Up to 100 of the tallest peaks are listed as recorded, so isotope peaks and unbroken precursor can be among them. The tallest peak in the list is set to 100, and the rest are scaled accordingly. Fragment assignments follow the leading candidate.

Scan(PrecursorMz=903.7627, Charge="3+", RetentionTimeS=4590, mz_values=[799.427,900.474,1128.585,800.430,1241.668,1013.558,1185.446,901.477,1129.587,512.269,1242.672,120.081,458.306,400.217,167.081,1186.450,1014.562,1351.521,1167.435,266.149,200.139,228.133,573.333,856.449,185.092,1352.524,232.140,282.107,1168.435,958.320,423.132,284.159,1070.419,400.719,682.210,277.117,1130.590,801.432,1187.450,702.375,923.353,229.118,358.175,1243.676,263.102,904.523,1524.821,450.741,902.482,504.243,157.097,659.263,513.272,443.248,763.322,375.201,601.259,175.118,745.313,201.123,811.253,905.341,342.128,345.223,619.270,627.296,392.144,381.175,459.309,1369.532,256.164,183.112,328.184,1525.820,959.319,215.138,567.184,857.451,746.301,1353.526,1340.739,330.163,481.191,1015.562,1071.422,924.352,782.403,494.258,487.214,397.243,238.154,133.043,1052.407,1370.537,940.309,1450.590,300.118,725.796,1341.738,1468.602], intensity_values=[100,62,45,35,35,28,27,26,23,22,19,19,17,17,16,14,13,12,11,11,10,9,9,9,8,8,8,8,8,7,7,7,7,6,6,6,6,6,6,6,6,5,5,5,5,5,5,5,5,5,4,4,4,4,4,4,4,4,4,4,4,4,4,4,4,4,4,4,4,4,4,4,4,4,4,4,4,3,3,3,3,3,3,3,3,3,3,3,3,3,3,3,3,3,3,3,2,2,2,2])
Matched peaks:
| m/z | ion |
|---|---|
| 175.118 | y1 |
| 232.140 | y2 |
| 345.223 | y3 |
| 458.306 | y4 |
| 573.333 | y5 |
| 702.375 | y6 |
| 799.427 | y7 |
| 400.217 | y7²⁺ |
| 900.474 | y8 |
| 450.741 | y8²⁺ |
| 1013.558 | y9 |
| 1128.585 | y10 |
| 1241.668 | y11 |
| 1340.739 | y12 |
| 1524.821 | y14 |
| 228.133 | b2 |
| 375.201 | b3 |
| 504.243 | b4 |
| 619.270 | b5 |
| 763.322 | b7 |
| 923.353 | b8 |
| 1070.419 | b9 |
| 1185.446 | b10 |
| 1369.532 | b12 |
| 1468.602 | b13 |
| 782.403 | y7-NH3 |
| 358.175 | b3-NH3 |
| 487.214 | b4-NH3 |
| 601.259 | b5-H2O |
| 659.263 | b6-NH3 |
| 745.313 | b7-H2O |
| 746.301 | b7-NH3 |
| 1052.407 | b9-H2O |
| 1167.435 | b10-H2O |
| 1351.521 | b12-H2O |
| 1450.590 | b13-H2O |
| 200.139 | a2 |
| 157.097 | int. PS-CO |
| 167.081 | int. PS-H2O |
| 185.092 | int. PS |
| 201.123 | int. LD-CO |
| 215.138 | int. IT |
| 229.118 | int. LD |
| 263.102 | int. FD |
| 266.149 | int. PSV-H2O |
| 277.117 | int. FE |
| 282.107 | int. DPS-H2O |
| 284.159 | int. PSV |
| 300.118 | int. DPS |
| 328.184 | int. VLD |
| 330.163 | int. DIT |
| 342.128 | int. PED |
| 392.144 | int. FED |
| 397.243 | int. PSVL |
| 423.132 | int. C[+57.0215]FD |
| 443.248 | int. LDIT |
| 512.269 | int. PSVLD |
| 120.081 | imm(F) |
| 133.043 | imm(C(cam)) |
| 400.719 | y7²⁺ 13C |
| 459.309 | y4 13C |
| 513.272 | int. PSVLD 13C |
| 800.430 | y7 13C |
| 801.432 | y7 13C2 |
| 901.477 | y8 13C |
| 902.482 | y8 13C2 |
| 924.352 | b8 13C |
| 1014.562 | y9 13C |
| 1015.562 | y9 13C2 |
| 1071.422 | b9 13C |
| 1129.587 | y10 13C |
| 1130.590 | y10 13C2 |
| 1168.435 | b10-H2O 13C |
| 1186.450 | b10 13C |
| 1187.450 | b10 13C2 |
| 1242.672 | y11 13C |
| 1243.676 | y11 13C2 |
| 1341.738 | y12 13C |
| 1352.524 | b12-H2O 13C |
| 1353.526 | b12-H2O 13C2 |
| 1370.537 | b12 13C |
| 1525.820 | y14 13C |
Candidate: QVFEDGSC[+57.0215]FDPSVLDITPEDLLGR
Probability: 99%
Modifications: carbamidomethylation on C8
Monoisotopic mass: 2708.2640 Da
Precursor mass error: +0.9 ppm
Share of listed intensity explained: 92%
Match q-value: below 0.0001
Order taken from the database: Q1-V2, G6-S7, P11-S12

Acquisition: Source organism: Actinia fragacea. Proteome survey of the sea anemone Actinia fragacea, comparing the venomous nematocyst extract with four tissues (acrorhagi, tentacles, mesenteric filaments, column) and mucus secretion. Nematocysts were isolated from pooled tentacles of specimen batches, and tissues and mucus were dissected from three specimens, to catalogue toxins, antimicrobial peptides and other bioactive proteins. Proteins were subjected to digestion with trypsin. Mass spectrometer: Q Exactive HF.